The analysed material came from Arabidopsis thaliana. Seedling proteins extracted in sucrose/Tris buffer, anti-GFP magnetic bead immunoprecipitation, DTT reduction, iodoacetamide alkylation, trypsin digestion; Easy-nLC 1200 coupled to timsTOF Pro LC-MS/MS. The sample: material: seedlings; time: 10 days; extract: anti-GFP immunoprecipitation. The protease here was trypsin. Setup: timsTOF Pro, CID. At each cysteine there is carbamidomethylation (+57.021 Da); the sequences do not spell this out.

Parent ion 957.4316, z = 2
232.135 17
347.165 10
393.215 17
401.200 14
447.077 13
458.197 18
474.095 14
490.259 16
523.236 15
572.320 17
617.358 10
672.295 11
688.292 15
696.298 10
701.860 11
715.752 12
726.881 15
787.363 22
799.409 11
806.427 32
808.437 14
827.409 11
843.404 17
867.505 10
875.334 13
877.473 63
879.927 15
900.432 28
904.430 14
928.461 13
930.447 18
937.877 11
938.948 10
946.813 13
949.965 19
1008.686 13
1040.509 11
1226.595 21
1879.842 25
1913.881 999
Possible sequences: no confident match